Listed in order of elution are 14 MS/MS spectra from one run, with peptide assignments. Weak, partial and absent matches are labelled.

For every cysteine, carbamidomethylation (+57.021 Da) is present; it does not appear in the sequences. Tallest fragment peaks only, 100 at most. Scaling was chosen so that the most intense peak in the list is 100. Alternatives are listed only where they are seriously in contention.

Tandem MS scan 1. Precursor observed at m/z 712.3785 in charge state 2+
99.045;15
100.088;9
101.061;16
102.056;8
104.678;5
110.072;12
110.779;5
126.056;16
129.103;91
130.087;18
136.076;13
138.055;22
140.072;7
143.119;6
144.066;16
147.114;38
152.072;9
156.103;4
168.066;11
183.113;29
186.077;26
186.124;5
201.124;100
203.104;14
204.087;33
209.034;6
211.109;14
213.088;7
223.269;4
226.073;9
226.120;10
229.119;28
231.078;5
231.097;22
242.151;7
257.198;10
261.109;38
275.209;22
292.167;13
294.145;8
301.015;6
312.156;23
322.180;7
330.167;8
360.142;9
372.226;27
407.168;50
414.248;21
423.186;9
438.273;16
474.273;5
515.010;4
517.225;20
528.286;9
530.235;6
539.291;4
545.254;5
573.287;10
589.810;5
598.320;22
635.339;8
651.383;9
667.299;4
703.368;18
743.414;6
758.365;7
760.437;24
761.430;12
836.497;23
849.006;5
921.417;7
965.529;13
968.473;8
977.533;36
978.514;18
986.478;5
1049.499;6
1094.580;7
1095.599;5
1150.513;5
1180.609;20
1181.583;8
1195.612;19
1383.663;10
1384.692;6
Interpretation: EVTEEGKNVYKK (confidence 99%)
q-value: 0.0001; Taxon: Kuenenia stuttgartiensis
Labelled peaks: y1 = 147.114 | y2 = 275.209 | y3 = 438.273 | y5 = 651.383 | y7 = 836.497 | y8 = 965.529 | y9 = 1094.580 | y10 = 1195.612 | y10(2+) = 598.320 | b2 = 229.119 | b3 = 330.167 | b9 = 986.478 | y1-H2O = 129.103 | y1-NH3 = 130.087 | y2-H2O = 257.198 | y8-H2O(2+) = 474.273 | y9-NH3(2+) = 539.291 | y10-NH3(2+) = 589.810 | b2-H2O = 211.109 | b3-H2O = 312.156 | b9-H2O = 968.473 | a1 = 102.056 | a2 = 201.124 | p-H2O(2+) = 703.368 | int TEE = 360.142 | immonium Y = 136.076

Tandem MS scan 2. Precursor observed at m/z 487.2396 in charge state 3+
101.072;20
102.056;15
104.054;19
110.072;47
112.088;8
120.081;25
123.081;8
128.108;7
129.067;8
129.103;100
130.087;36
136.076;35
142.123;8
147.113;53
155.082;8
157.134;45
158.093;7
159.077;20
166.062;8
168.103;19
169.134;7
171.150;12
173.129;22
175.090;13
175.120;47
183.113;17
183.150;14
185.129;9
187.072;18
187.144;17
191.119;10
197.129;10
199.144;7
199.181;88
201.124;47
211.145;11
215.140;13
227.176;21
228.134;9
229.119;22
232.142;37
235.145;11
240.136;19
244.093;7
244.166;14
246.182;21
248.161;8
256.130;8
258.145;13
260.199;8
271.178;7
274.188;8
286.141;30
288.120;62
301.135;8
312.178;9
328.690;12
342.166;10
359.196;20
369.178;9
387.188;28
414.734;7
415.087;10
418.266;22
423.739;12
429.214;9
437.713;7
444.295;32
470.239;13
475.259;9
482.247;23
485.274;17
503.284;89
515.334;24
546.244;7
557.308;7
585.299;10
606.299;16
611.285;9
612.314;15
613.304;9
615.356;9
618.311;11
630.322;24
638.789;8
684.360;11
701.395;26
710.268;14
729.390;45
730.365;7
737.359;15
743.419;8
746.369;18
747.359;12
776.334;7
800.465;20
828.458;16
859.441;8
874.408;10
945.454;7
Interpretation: AIDREVTESM[Oxidation]HR (confidence 90%)
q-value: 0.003; Taxon: Kuenenia stuttgartiensis
Labelled peaks: y1 = 175.120 | y2 = 312.178 | y4 = 546.244 | y6 = 776.334 | b2 = 185.129 | b5 = 585.299 | b6 = 684.360 | y1-NH3 = 158.093 | y4-CH4SO = 482.247 | y5-CH4SO = 611.285 | a2 = 157.134 | immonium E = 102.056 | immonium M = 104.054 | immonium H = 110.072 | immonium R-NH3 = 112.088

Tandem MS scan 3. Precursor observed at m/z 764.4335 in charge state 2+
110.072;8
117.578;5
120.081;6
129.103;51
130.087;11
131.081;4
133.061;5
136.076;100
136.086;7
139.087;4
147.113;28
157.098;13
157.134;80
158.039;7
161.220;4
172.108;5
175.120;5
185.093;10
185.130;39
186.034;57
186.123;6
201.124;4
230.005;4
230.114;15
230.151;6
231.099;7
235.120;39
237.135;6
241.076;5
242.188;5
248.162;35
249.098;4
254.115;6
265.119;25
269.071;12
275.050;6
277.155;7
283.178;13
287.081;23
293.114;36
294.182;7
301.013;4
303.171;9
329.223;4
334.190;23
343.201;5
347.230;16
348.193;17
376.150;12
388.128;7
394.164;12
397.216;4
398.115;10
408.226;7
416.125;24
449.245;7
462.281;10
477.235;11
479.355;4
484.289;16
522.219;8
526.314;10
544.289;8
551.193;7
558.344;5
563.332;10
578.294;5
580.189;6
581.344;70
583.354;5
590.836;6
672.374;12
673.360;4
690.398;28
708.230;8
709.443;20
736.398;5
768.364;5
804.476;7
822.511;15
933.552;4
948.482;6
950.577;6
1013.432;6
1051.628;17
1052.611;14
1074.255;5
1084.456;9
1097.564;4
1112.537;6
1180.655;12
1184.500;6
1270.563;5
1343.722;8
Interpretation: AIYETQIKPHVTK (confidence 99%)
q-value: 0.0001; Taxon: Kuenenia stuttgartiensis
Labelled peaks: y1 = 147.113 | y2 = 248.162 | y3 = 347.230 | y4 = 484.289 | y5 = 581.344 | y6 = 709.443 | y7 = 822.511 | y8 = 950.577 | y9 = 1051.628 | y9(2+) = 526.314 | y10 = 1180.655 | y10(2+) = 590.836 | y11 = 1343.722 | y11(2+) = 672.374 | b2 = 185.130 | b3 = 348.193 | b4 = 477.235 | y1-H2O = 129.103 | y1-NH3 = 130.087 | y2-H2O = 230.151 | y3-H2O = 329.223 | y5-H2O = 563.332 | y8-NH3 = 933.552 | a2 = 157.134 | int VT = 201.124 | int TQ = 230.114 | int ET = 231.099 | int PH = 235.120 | int HV = 237.135 | int IK = 242.188 | int YE-CO = 265.119 | int IY = 277.155 | int YE = 293.114 | int PHV = 334.190 | int TQI = 343.201 | int YET-H2O = 376.150 | int YET = 394.164 | int KPHV = 462.281 | int YETQ = 522.219 | immonium H = 110.072 | immonium Y = 136.076

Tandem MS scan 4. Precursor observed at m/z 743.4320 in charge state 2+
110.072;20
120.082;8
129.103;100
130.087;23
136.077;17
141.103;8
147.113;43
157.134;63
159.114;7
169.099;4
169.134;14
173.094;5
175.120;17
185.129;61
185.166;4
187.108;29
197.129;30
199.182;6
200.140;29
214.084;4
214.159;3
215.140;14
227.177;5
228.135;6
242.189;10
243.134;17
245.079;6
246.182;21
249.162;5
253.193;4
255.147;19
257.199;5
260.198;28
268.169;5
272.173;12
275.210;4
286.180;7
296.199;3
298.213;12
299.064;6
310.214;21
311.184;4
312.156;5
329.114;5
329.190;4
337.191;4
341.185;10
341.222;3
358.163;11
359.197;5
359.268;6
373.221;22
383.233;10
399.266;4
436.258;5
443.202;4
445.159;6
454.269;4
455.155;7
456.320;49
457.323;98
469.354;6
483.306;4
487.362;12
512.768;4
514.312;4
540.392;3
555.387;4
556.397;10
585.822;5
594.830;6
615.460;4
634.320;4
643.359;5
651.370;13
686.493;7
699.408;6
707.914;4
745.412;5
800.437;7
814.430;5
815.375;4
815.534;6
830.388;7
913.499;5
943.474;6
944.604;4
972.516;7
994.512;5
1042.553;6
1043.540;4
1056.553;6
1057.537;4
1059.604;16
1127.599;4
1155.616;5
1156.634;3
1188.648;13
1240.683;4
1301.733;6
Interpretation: ALLEDEEAKKIVK (confidence 99%)
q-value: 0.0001
Labelled peaks: y1 = 147.113 | y2 = 246.182 | y3 = 359.268 | y4 = 487.362 | y5 = 615.460 | y6 = 686.493 | y7 = 815.534 | y9 = 1059.604 | y10 = 1188.648 | y10(2+) = 594.830 | y11 = 1301.733 | y11(2+) = 651.370 | y12(2+) = 707.914 | b2 = 185.129 | b3 = 298.213 | b10 = 1127.599 | b11 = 1240.683 | y1-H2O = 129.103 | y1-NH3 = 130.087 | y4-H2O = 469.354 | y7-H2O(2+) = 399.266 | y10-H2O(2+) = 585.822 | y12-NH3(2+) = 699.408 | a2 = 157.134 | int LED = 358.163 | int DEEA = 445.159

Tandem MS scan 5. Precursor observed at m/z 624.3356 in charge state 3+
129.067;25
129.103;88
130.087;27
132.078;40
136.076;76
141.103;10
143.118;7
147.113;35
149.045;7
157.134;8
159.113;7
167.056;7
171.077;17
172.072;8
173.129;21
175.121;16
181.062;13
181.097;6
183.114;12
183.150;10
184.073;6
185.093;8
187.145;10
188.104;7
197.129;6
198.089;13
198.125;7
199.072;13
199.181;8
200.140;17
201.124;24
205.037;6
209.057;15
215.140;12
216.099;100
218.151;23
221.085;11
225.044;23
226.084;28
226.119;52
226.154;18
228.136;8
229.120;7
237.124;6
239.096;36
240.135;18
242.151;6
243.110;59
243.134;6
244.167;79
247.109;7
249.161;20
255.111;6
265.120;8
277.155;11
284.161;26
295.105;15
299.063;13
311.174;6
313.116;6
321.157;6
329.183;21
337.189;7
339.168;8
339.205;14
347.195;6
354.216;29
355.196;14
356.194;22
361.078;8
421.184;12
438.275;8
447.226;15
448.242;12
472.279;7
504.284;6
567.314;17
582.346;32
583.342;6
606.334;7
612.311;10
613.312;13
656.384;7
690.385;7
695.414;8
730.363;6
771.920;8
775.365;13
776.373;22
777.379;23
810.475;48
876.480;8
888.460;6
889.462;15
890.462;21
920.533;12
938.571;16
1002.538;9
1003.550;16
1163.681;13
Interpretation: TNLYTDPQKPIQVEPK (confidence 99%)
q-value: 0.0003
Labelled peaks: y1 = 147.113 | y2 = 244.167 | y4 = 472.279 | y7 = 810.475 | y8 = 938.571 | y10 = 1163.681 | y10(2+) = 582.346 | y12(2+) = 690.385 | y13(2+) = 771.920 | b2 = 216.099 | b3 = 329.183 | y1-H2O = 129.103 | y1-NH3 = 130.087 | y2-H2O = 226.154 | y3-H2O = 355.196 | y6-H2O = 695.414 | y15-H2O(2+) = 876.480 | b2-H2O = 198.089 | b2-NH3 = 199.072 | b3-H2O = 311.174 | a2 = 188.104 | int PIQ = 339.205 | int PQK = 354.216 | int PIQV = 438.275 | int PIQVE = 567.314 | immonium Y = 136.076

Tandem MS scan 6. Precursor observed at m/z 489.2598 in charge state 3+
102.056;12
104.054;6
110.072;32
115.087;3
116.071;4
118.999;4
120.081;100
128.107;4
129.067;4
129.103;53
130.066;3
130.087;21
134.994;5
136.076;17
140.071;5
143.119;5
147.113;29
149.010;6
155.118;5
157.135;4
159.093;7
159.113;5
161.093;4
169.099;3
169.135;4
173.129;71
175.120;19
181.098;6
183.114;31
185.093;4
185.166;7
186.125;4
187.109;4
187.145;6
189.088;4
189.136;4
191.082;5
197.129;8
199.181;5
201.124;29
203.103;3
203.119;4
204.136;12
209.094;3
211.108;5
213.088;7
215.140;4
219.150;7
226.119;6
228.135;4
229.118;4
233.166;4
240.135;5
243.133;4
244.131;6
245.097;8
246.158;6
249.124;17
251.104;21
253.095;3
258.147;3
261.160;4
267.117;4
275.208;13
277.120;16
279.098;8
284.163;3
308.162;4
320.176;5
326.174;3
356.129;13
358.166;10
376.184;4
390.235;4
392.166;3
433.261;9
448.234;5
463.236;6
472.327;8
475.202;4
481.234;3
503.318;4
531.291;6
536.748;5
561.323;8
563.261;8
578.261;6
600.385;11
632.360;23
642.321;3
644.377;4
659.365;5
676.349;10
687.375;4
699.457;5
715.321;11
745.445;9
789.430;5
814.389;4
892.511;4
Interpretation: SIEPM[Oxidation]FLEIDKK (confidence 99%)
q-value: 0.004
Labelled peaks: y1 = 147.113 | y2 = 275.208 | y3 = 390.235 | y4 = 503.318 | y5 = 632.360 | y6 = 745.445 | y7 = 892.511 | b2 = 201.124 | y1-H2O = 129.103 | y1-NH3 = 130.087 | y3-NH3(2+) = 187.109 | b2-H2O = 183.114 | a2 = 173.129 | int PM[Oxidation]F = 392.166 | immonium E = 102.056 | immonium M = 104.054 | immonium F = 120.081

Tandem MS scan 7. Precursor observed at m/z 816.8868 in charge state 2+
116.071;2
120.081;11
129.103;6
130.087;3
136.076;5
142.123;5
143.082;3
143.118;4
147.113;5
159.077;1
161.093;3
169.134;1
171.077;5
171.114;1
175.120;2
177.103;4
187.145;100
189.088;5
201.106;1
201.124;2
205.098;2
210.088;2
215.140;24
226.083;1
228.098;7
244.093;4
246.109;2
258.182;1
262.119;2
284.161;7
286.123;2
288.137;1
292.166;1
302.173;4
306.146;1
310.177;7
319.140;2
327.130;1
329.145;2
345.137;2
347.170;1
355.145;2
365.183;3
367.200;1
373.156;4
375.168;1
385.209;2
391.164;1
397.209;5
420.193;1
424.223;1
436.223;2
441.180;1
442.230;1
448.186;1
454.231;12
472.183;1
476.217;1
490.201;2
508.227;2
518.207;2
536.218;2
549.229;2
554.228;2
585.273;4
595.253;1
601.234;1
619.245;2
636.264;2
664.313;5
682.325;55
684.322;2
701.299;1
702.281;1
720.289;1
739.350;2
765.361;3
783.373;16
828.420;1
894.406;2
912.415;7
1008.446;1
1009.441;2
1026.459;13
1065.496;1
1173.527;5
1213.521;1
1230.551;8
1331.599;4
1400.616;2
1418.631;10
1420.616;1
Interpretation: TISTGFNETPMGSYK (confidence 99%)
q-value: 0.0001
Labelled peaks: y1 = 147.113 | y2 = 310.177 | y3 = 397.209 | y4 = 454.231 | y5 = 585.273 | y6 = 682.325 | y7 = 783.373 | y8 = 912.415 | y9 = 1026.459 | y10 = 1173.527 | y11 = 1230.551 | y12 = 1331.599 | y13 = 1418.631 | b2 = 215.140 | b3 = 302.173 | y1-H2O = 129.103 | y1-NH3 = 130.087 | y2-H2O = 292.166 | y4-H2O = 436.223 | y6-H2O = 664.313 | y7-H2O = 765.361 | y8-H2O = 894.406 | y9-H2O = 1008.446 | y9-NH3 = 1009.441 | y11-NH3 = 1213.521 | y13-H2O = 1400.616 | y13-NH3(2+) = 701.299 | b3-H2O = 284.161 | b4-H2O = 385.209 | b5-H2O = 442.230 | a2 = 187.145 | int TG = 159.077 | int ST-CO = 161.093 | int ST-H2O = 171.077 | int GF-CO = 177.103 | int ST = 189.088 | int IS = 201.124 | int GF = 205.098 | int NE-H2O = 226.083 | int STG-H2O = 228.098 | int NE = 244.093 | int STG = 246.109 | int FN = 262.119 | int PMG = 286.123 | int TGF-H2O = 288.137 | int TGF = 306.146 | int GFN = 319.140 | int PMGS = 373.156 | int FNE = 391.164 | int TGFN = 420.193 | int GFNE = 448.186 | int PMGSY = 536.218 | immonium F = 120.081 | immonium Y = 136.076

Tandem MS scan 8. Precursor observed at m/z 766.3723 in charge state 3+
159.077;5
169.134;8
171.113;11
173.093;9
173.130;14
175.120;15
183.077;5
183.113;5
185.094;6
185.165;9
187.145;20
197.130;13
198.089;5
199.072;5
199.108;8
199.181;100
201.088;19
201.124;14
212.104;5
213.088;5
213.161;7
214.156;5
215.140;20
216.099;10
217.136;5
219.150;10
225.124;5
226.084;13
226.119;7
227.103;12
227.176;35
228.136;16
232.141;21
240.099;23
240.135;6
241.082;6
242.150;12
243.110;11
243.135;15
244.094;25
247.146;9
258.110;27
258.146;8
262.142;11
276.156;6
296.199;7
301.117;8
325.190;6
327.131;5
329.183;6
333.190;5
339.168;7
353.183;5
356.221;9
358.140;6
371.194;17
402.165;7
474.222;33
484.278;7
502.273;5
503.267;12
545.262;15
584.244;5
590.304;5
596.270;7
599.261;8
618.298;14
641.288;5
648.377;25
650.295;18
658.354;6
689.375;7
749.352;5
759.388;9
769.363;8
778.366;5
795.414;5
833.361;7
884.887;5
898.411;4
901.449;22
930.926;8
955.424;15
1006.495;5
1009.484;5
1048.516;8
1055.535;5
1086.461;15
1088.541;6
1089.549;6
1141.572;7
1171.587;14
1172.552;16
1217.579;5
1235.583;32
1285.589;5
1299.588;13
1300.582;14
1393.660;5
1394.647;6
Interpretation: IIEQINEGTPEMM[Oxidation]M[Oxidation]PFKEK (confidence 45%); else IIEQINEGTPEM[Oxidation]MM[Oxidation]PFKEK (confidence 45%); else none of these (confidence 10%)
Same sequence; the site is what is uncertain.
Labelled peaks (first sequence): y2 = 276.156 | y5 = 648.377 | y6 = 795.414 | y10 = 1299.588 | y10(2+) = 650.295 | b2 = 227.176 | b3 = 356.221 | b4 = 484.278 | y2-H2O = 258.146 | y8-CH4SO = 1009.484 | y10-CH4SO = 1235.583 | y10-CH4SO(2+) = 618.298 | y10-H2O(2+) = 641.288 | y12-CH4SO = 1393.660 | y15-H2O(2+) = 898.411 | a2 = 199.181 | int NEG = 301.117 | int IEQ-H2O = 353.183 | int IEQ = 371.194 | int NEGT = 402.165 | y10 isotope = 1300.582

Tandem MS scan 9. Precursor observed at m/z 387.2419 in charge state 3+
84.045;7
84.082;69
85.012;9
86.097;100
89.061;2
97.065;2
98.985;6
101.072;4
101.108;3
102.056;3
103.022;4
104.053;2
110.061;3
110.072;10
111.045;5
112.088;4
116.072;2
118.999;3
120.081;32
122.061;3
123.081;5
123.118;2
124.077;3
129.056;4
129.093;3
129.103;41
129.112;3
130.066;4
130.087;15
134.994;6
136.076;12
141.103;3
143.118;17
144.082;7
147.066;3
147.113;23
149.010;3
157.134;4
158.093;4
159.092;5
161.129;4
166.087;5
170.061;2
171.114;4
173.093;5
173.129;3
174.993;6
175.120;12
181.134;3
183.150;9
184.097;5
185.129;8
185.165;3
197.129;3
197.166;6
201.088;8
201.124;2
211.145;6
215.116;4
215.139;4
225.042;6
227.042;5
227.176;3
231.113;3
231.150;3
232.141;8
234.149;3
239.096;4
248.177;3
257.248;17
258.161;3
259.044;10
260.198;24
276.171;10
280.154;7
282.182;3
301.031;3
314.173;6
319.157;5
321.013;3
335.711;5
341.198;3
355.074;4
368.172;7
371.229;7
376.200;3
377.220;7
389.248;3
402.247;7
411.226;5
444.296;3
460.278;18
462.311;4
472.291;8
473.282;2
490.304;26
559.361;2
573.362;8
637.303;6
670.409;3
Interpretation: KFTLPLAELK (confidence 99%)
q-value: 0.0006; Taxon: Kuenenia stuttgartiensis
Labelled peaks: y1 = 147.113 | y2 = 260.198 | y4 = 460.278 | y5 = 573.362 | y6(2+) = 335.711 | b2 = 276.171 | b3 = 377.220 | b4 = 490.304 | y1-H2O = 129.103 | y1-NH3 = 130.087 | y3-H2O = 371.229 | b2-H2O = 258.161 | b4-H2O = 472.291 | b4-NH3 = 473.282 | a1 = 101.108 | a2 = 248.177 | a4 = 462.311 | int PLA = 282.182 | int LAE = 314.173 | int PLAE = 411.226 | immonium E-H2O = 84.045 | immonium K-NH3 = 84.082 | immonium L/I = 86.097 | immonium E = 102.056 | immonium F = 120.081

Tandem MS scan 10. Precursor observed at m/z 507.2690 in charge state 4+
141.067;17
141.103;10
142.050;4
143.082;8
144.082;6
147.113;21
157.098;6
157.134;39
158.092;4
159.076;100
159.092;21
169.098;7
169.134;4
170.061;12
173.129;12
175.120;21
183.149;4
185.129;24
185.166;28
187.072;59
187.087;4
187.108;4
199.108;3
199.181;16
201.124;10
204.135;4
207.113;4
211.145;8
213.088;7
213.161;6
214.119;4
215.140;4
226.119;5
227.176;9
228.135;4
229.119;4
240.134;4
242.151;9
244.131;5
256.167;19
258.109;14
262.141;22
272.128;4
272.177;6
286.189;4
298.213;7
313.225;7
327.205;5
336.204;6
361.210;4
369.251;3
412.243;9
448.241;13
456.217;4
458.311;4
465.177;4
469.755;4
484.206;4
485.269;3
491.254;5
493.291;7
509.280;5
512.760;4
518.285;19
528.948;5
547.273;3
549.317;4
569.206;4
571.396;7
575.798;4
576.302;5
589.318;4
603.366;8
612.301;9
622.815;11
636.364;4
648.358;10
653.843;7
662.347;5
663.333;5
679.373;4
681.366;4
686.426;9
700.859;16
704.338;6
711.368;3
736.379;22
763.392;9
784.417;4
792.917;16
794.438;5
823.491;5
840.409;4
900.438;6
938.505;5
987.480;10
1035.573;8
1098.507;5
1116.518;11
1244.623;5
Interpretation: DAAAILAGVKESHDSISVDK (confidence 99%)
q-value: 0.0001; Taxon: Kuenenia stuttgartiensis
Labelled peaks: y1 = 147.113 | y2 = 262.141 | y3 = 361.210 | y4 = 448.241 | y6 = 648.358 | y7 = 763.392 | y8 = 900.438 | y9 = 987.480 | y10 = 1116.518 | y11 = 1244.623 | y11(2+) = 622.815 | y13(2+) = 700.859 | y14(2+) = 736.379 | y14(3+) = 491.254 | y15(2+) = 792.917 | y15(3+) = 528.948 | b2 = 187.072 | b3 = 258.109 | y2-H2O = 244.131 | y10-H2O = 1098.507 | a2 = 159.076 | int AAA = 214.119 | int AGV = 228.135 | int LAG = 242.151 | int AAI = 256.167 | int AIL = 298.213 | int AAAI = 327.205 | int AAIL = 369.251

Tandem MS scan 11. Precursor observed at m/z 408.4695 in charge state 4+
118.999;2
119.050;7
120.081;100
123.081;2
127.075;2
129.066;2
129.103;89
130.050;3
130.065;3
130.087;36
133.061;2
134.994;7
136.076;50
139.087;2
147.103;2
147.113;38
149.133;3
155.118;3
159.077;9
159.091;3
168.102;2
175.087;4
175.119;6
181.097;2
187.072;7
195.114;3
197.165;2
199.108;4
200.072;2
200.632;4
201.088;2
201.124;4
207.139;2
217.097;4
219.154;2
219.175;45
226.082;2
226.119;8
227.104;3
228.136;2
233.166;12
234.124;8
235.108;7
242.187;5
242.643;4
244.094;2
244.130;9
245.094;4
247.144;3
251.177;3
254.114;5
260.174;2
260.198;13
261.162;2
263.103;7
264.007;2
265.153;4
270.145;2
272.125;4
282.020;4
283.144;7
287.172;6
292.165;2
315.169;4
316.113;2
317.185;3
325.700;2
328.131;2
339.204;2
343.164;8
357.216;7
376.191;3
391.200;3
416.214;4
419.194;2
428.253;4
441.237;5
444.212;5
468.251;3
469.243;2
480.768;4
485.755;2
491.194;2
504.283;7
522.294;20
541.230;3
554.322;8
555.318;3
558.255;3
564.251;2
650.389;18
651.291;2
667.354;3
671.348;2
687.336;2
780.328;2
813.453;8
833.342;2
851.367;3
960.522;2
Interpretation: LKDAENFYKDFLK (confidence 99%)
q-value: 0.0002; Taxon: Kuenenia stuttgartiensis
Labelled peaks: y1 = 147.113 | y2 = 260.198 | y4 = 522.294 | y5 = 650.389 | y5(2+) = 325.700 | y6 = 813.453 | y7 = 960.522 | y7(2+) = 480.768 | b2 = 242.187 | b3 = 357.216 | b4 = 428.253 | y1-H2O = 129.103 | y1-NH3 = 130.087 | y4-H2O = 504.283 | y5-NH3(2+) = 317.185 | b3-H2O = 339.204 | b5-H2O(2+) = 270.145 | int DA-CO = 159.077 | int DA = 187.072 | int AE = 201.088 | int EN-H2O = 226.082 | int FL-CO = 233.166 | int DF-CO = 235.108 | int EN = 244.094 | int KD = 244.130 | int FL = 261.162 | int DF = 263.103 | int YK = 292.165 | int KDA = 315.169 | int DAE = 316.113 | int DFL = 376.191 | int KDF = 391.200 | int KDAE = 444.212 | immonium F = 120.081 | immonium Y = 136.076

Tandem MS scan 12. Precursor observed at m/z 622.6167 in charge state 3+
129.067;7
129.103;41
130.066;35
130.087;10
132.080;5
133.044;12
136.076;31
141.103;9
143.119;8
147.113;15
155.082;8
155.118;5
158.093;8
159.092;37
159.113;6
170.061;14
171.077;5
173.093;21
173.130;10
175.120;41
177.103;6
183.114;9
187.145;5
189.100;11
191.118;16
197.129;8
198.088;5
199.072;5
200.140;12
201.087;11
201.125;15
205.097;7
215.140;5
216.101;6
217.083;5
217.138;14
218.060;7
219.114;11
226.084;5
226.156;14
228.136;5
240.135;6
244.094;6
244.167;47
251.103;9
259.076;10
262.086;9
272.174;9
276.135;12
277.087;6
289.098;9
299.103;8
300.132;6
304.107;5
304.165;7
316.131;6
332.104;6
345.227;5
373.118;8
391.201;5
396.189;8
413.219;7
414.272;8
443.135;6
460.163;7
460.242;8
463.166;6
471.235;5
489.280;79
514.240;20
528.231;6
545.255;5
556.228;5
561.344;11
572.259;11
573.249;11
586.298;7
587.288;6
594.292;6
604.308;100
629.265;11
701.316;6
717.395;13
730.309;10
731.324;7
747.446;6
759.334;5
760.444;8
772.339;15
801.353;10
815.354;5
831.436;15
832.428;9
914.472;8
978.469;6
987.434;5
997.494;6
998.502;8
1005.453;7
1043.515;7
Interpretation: GGGCQIWEM[Oxidation]NIDGSGLR (confidence 99%)
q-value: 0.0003; Taxon: Kuenenia stuttgartiensis
Labelled peaks: y1 = 175.120 | y3 = 345.227 | y5 = 489.280 | y6 = 604.308 | y7 = 717.395 | y8 = 831.436 | y9 = 978.469 | b4 = 332.104 | b5 = 460.163 | b6 = 573.249 | b7 = 759.334 | y1-NH3 = 158.093 | y6-H2O = 586.298 | y9-CH4SO = 914.472 | y10-CH4SO = 1043.515 | y10-H2O(2+) = 545.255 | b5-NH3 = 443.135 | a4 = 304.107 | int WEM[Oxidation] = 463.166 | immonium C(cam) = 133.044 | immonium W = 159.092

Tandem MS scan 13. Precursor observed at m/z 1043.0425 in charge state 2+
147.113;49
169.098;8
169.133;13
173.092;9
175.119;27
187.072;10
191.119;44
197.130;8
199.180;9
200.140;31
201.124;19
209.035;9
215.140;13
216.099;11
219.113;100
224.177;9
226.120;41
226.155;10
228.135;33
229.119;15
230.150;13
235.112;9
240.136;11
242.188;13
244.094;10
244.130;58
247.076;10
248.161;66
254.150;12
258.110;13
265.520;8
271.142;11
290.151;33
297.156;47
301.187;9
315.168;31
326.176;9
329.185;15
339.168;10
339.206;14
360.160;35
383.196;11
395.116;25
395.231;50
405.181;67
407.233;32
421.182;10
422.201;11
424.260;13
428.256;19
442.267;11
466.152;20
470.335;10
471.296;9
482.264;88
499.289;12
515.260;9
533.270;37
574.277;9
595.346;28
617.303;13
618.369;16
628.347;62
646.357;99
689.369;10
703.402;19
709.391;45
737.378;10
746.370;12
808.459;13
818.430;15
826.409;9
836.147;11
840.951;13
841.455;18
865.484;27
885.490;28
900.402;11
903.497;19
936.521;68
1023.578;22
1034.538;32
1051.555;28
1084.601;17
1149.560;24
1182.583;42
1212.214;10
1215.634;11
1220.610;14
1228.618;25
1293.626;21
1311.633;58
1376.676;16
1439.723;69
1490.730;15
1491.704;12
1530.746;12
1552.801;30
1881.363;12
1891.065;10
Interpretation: FAADKLKEMDAGVNLSFTK (confidence 99%)
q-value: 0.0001; Taxon: Kuenenia stuttgartiensis
Labelled peaks: y1 = 147.113 | y2 = 248.161 | y3 = 395.231 | y4 = 482.264 | y5 = 595.346 | y6 = 709.391 | y7 = 808.459 | y8 = 865.484 | y9 = 936.521 | y10 = 1051.555 | y11 = 1182.583 | y12 = 1311.633 | y13 = 1439.723 | y14 = 1552.801 | y15(2+) = 840.951 | b2 = 219.113 | b3 = 290.151 | b4 = 405.181 | b5 = 533.270 | b6 = 646.357 | b8 = 903.497 | b9 = 1034.538 | b10 = 1149.560 | b11 = 1220.610 | b13 = 1376.676 | b14 = 1490.730 | y2-H2O = 230.150 | y12-H2O = 1293.626 | b5-H2O = 515.260 | b6-H2O = 628.347 | b8-H2O = 885.490 | a2 = 191.119 | int AD = 187.072 | int NL-CO = 200.140 | int LS = 201.124 | int NL = 228.135 | int KL = 242.188 | int DAG = 244.094 | int DK = 244.130 | int MD = 247.076 | int AAD = 258.110 | int GVN = 271.142 | int ADK = 315.168 | y15(2+) isotope = 841.455

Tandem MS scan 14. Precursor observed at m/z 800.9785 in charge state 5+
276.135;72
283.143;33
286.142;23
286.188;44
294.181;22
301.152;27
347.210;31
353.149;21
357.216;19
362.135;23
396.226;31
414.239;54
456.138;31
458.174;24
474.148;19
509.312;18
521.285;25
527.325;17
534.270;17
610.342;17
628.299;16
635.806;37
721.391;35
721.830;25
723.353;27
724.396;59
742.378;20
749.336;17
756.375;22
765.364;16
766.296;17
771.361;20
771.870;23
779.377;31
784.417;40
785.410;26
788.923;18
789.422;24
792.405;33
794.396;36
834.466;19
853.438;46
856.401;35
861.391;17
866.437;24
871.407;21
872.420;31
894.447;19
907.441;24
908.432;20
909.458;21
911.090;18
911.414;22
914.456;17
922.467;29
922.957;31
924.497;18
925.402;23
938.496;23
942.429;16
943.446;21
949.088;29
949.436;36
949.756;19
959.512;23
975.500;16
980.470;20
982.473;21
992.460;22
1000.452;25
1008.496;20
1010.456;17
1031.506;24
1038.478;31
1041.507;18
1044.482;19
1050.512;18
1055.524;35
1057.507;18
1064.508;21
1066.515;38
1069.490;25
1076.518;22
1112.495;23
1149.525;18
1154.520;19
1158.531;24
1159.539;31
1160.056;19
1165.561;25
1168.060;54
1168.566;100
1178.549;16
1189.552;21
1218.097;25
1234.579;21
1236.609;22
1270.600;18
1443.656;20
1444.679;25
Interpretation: IDGKLPNMDAVDYTLESHGQTGDVGDLDHEAWAFAGR (confidence 90%)
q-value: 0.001
Labelled peaks: y5 = 521.285 | y8 = 907.441 | y9 = 1044.482 | y10 = 1159.539 | y13 = 1444.679 | y23(2+) = 1234.579 | y25(3+) = 911.414 | y26(3+) = 949.756 | b3 = 286.142 | b4 = 414.239 | b5 = 527.325 | b10 = 1055.524 | y11-NH3(2+) = 628.299 | y19-H2O(2+) = 992.460 | b4-H2O = 396.226 | b5-H2O = 509.312 | b7-NH3 = 721.391 | b10-NH3 = 1038.478 | b17-H2O(2+) = 922.957 | b24-NH3(2+) = 1270.600

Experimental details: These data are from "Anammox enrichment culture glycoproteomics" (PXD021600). Species in the dataset: Candidatus Kuenenia stuttgartensis and Candidatus Brocadia sapporoensis. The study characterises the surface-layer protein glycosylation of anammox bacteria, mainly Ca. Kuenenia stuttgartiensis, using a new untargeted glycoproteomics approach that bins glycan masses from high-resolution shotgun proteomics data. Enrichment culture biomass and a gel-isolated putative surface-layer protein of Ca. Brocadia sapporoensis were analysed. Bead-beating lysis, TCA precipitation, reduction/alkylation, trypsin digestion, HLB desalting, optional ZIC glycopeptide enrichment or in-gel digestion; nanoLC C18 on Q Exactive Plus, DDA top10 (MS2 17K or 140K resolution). The sample: material: enrichment culture biomass. Protease: trypsin. How were the ions fragmented? By HCD.